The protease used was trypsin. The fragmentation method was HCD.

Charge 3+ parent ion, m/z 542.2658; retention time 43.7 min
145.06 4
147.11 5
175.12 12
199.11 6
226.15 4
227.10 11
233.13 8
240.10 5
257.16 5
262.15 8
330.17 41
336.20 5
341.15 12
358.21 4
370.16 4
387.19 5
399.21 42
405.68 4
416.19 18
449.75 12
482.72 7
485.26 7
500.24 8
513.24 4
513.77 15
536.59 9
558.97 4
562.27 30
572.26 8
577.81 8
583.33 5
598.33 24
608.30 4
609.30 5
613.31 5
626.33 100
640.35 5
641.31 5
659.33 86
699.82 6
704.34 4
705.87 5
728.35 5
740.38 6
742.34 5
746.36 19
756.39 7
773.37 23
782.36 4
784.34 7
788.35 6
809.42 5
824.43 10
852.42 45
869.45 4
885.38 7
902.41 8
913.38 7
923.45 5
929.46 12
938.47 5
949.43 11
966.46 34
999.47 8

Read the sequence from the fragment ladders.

Precursor (3+) at m/z 542.2658: neutral mass 1623.776 Da.

Reading from the C-terminal end, the y series starts at water plus a proton (19.018):
y1 175.12: +156.10 = R
y2 262.15: +87.03 = S
y3 399.21: +137.06 = H
y4 562.27: +163.06 = Y
y5 659.33: +97.06 = P
y6 773.37: +114.04 = N
y7 902.41: +129.04 = E
y8 999.47: +97.06 = P
Spacing between the final y ion and MH+: 625.31 = a gap, left open

b ions in order from the N-terminus, measured from a proton (1.007):
b? 145.06: +144.05 = a gap, perhaps G + S
b? 416.19: +271.13 = a gap, perhaps D + R
b? 513.24: +97.05 = P
b? 626.33: +113.09 = L/I
b? 852.42: +226.09 = a gap, perhaps E + P
b? 966.46: +114.04 = N

From these steps alone: [144.05][271.13]PLPENPYHSR. I and L are not distinguished.

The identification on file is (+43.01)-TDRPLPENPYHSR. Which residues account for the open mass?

144.05: (+43.01)-T, 144.053 by calculation
271.13: DR, 271.128 by calculation
The whole peptide comes to 1623.775 Da, against 1623.776 measured.

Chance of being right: 0.99
Peak annotations: 145.06 is b1, 175.12 is y1, 199.11 is int. PE-CO, 227.10 is int. PE, 262.15 is y2, 330.17 is y5++, 341.15 is int. PEN, 387.19 is y6++, 399.21 is y3, 416.19 is b3, 500.24 is y8++, 513.24 is b4, 536.59 is prec-NH3+++, 562.27 is y4, 598.33 is a5, 609.30 is b5-NH3, 626.33 is b5, 641.31 is y5-H2O, 659.33 is y5, 773.37 is y6, 824.43 is a7, 852.42 is b7, 885.38 is y7-NH3, 902.41 is y7, 938.47 is a8, 949.43 is b8-NH3, 966.46 is b8, 999.47 is y8